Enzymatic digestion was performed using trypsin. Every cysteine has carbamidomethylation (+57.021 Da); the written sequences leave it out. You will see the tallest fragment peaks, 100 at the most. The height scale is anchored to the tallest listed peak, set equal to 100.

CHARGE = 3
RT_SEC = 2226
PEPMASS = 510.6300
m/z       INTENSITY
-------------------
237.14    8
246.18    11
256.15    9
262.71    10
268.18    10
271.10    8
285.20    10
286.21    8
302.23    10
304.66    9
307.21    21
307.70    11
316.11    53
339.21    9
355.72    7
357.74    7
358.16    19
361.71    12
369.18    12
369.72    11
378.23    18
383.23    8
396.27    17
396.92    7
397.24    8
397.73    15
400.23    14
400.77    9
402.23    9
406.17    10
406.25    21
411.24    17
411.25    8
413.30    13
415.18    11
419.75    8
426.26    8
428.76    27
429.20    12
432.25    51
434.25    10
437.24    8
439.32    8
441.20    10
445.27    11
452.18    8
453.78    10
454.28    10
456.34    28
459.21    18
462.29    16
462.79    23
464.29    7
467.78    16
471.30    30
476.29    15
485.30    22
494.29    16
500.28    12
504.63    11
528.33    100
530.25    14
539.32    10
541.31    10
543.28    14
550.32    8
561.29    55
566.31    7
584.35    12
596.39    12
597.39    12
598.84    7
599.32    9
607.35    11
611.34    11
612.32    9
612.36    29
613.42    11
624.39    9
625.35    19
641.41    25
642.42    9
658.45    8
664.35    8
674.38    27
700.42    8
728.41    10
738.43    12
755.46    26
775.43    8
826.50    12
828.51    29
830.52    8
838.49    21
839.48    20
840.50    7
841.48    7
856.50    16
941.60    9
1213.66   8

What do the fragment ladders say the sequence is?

The precursor's neutral mass is 1528.868 Da, given m/z 510.6300 and charge 3+.

y ladder, starting at 19.018 for water plus a proton, read from the C-terminus:
y2 246.18: +227.16 = possibly K + V (order not shown)
y ion 432.25: +186.07 = possibly W, or A + D, or E + G (order not shown)
y ion 561.29: +129.04 = E
y ion 674.38: +113.09 = L/I
y ion 775.43: +101.05 = T
MH+ minus the last y ion: 754.45 = an unread stretch

b series (read from the N-terminus; start 1.007, a proton):
b2 285.20: +284.19 = possibly K + R (order not shown)
b3 413.30: +128.10 = K
b4 528.33: +115.03 = D
b5 641.41: +113.08 = L/I
b6 755.46: +114.05 = N
b7 856.50: +101.04 = T
b ion 1213.66: +357.16 = an unread stretch
Taking water and the last b ion from MH+ leaves 298.20 = an unread stretch

Joining the ladders at b 1213.66 and y 432.25: 115.03 = D
Joining the ladders at b 1213.66 and y 246.18: 71.04 = A

Combined: <gap 284.19>KDLNTLEDA<gap 227.16>. These steps give only the mass of each gap. L = Leu or Ile.

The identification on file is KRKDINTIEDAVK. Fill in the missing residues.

284.19: KR, 284.196 by calculation
227.16: VK, 227.163 by calculation
Peptide mass: 1528.857 Da (calculated).

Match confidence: 0.99
Peak annotations:
ion	m/z
y2	246.18
b4-NH3^2	256.15
b2-NH3	268.18
b2	285.20
EDA internal	316.11
IED internal	358.16
b6-NH3^2	369.72
b6^2	378.23
b3-NH3	396.27
RKD internal	400.23
b3	413.30
EDAV internal	415.18
b7-H2O^2	419.75
b7^2	428.76
y4	432.25
TIED internal	459.21
b8-H2O^2	476.29
b8^2	485.30
p-H2O^3	504.63
b4	528.33
b9-NH3^2	541.31
y5-H2O	543.28
y5	561.29
a5	613.42
b5-NH3	624.39
b5	641.41
y6	674.38
b6-NH3	738.43
b6	755.46
y7	775.43
a7	828.51
b7-H2O	838.49
b7-NH3	839.48
b7	856.50
b10	1213.66